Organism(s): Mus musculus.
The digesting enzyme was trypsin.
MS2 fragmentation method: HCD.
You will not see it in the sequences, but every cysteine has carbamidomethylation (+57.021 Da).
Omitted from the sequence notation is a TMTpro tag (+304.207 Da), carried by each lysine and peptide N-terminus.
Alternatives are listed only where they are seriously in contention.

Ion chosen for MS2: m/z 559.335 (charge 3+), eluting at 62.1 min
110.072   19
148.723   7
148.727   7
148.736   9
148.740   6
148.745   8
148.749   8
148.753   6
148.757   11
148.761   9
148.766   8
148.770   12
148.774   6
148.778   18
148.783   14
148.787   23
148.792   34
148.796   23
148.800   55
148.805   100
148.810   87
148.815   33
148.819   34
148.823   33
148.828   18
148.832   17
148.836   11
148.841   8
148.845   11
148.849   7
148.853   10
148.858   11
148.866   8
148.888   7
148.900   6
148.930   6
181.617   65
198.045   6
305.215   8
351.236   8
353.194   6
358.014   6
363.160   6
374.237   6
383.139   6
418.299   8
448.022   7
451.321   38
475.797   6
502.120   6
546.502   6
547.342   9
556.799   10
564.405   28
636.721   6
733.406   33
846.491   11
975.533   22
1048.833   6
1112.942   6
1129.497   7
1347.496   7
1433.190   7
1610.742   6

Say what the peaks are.
H immonium 110.072
whole tag 305.215
y(3)^2 351.236
b(1) 418.299
y(1) 451.321
b(2) 547.342
b(7)^2 556.799
y(2) 564.405
b(4) 733.406
b(5) 846.491
b(6) 975.533

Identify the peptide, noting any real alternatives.
- IEADLEHLK (0.99)

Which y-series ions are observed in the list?
y1, y2 and y3.

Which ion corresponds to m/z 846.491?
You are looking at b(5) at m/z 846.491, which corresponds to the first 5 residues (IEADL), charge 1+.

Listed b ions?
b1, b2, b4, b5, b6 and b7.